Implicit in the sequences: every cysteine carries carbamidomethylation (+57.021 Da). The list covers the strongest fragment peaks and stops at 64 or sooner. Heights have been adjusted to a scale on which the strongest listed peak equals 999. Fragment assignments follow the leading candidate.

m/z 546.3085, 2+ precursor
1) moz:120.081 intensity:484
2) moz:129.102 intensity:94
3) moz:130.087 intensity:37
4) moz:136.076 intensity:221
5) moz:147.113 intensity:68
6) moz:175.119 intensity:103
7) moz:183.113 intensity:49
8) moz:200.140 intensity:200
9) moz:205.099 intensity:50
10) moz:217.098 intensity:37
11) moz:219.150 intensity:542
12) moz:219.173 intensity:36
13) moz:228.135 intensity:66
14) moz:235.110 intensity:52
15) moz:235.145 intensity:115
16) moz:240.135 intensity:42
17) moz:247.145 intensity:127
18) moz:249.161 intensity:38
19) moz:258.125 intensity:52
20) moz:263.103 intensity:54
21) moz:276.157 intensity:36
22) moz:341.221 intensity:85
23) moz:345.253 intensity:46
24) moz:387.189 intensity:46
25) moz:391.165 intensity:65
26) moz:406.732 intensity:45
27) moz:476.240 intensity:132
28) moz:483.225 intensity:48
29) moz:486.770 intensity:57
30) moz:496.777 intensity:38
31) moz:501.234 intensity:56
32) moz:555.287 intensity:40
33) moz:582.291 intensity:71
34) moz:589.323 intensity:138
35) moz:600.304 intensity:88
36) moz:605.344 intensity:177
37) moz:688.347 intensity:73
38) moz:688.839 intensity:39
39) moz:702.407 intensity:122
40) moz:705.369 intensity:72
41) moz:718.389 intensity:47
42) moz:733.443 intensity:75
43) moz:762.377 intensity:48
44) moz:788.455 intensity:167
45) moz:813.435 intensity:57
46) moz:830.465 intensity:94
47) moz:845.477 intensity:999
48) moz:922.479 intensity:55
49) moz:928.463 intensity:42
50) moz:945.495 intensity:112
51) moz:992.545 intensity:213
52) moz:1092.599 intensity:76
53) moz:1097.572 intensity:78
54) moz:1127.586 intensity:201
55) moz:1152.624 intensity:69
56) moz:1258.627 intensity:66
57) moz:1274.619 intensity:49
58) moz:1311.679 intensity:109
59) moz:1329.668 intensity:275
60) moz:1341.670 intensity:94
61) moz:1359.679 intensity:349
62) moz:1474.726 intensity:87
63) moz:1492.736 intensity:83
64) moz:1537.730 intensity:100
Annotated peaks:
147.113: y1
276.157: y2
788.455: y7
845.477: y8
992.545: y9
496.777: y9++
247.145: b2
129.102: y1-H2O
130.087: y1-NH3
219.150: a2
120.081: immonium F
Ranked matches:
1. VFGPSSLKEK, probability 0.98
Molecular formula: C50H82N12O15
Mass error: +0.2 ppm
Species: Homo sapiens
Measured neutral mass: 1090.602 Da
Residues the ladder does not order: P4-K8

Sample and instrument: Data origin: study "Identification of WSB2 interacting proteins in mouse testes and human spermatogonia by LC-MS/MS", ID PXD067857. The study's record names Homo sapiens and Mus musculus. Sample conditions: material: spermatogonia cell line lysate; treatment: anti-WSB2 pull-down. Digestion was done with trypsin. Instrument for these spectra: Orbitrap Fusion Lumos. Where isotope peaks gave a fragment's charge, it was converted to its singly charged m/z.